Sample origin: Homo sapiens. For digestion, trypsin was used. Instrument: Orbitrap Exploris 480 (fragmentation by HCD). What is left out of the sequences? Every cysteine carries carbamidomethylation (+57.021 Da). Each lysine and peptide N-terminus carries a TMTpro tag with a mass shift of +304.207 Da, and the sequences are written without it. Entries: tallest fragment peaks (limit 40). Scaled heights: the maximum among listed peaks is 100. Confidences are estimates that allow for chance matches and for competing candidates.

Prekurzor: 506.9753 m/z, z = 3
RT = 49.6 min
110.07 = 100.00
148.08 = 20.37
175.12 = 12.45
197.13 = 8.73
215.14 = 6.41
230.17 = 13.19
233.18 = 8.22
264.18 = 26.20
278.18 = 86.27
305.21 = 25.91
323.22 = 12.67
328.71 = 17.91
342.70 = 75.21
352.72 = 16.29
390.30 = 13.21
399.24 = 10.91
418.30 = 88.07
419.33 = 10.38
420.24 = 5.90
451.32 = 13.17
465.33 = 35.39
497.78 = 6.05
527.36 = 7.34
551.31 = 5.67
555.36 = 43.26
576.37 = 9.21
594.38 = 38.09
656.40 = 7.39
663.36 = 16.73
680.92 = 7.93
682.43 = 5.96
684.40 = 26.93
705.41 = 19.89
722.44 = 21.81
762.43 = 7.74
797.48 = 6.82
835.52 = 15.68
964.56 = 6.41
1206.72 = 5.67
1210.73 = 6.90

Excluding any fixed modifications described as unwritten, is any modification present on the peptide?
Yes - methylation on E6.

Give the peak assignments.
y1 +K	451.32
y2 +E[+14.0157]	594.38
y3 +Q	722.44
y4 +L	835.52
y5 +E	964.56
y6^2 +H	551.31
b1 +L	418.30
b2 +H	555.36
b2^2	278.18
b3 +E	684.40
b3^2	342.70
b4 +L	797.48
b4^2	399.24
y2-H2O	576.37
y3-NH3	705.41
y3-H2O^2	352.72
a1	390.30
a2	527.36
a3	656.40
imm(H)	110.07
whole tag	305.21

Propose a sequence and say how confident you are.
LHELQE[+14.0157]K
Conf.: fairly confident, 90%
Other candidates: none

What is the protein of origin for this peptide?
Apolipoprotein A-I (APOA1, P02647), residues 158 to 164.

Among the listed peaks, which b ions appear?
b1, b2, b3 and b4.